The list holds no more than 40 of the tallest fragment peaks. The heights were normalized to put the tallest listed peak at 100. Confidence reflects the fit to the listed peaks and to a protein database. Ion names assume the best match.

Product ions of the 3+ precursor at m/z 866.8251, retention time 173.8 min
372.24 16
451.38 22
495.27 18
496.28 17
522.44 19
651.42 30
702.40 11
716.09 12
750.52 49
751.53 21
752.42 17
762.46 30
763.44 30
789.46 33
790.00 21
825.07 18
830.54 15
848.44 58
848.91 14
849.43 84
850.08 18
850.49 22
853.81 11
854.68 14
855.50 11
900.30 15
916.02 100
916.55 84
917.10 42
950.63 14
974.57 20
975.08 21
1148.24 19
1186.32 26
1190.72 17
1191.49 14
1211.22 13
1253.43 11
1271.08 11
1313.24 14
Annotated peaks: 451.38 = y1, 522.44 = y2, 651.42 = y3, 750.52 = y4, 849.43 = y5, 950.63 = y6, 762.46 = b5, 495.27 = b7^2+, 716.09 = b11^2+, 789.46 = b12^2+, 825.07 = b13^2+, 974.57 = b16^2+, 916.02 = b15-H2O^2+, 751.53 = y4 isotope
Candidate peptides: {"[iTRAQ8plex]-SGELAVQALEQFATVVEAK[iTRAQ8plex]": "90%"}
Calculated monoisotopic mass: 2597.4526 Da
Error: +0.3 ppm
Share of listed intensity explained: 45%
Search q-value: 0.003
Protein: Very long-chain specific acyl-CoA dehydrogenase, mitochondrial (Acadvl, P45953)
Location: 532-550
Taxon: Rattus norvegicus

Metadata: Source species: Rattus norvegicus. Protease for the digest: trypsin. Instrument: Orbitrap Fusion, CID. Fragments were measured at unit resolution, so match them within 0.5 m/z.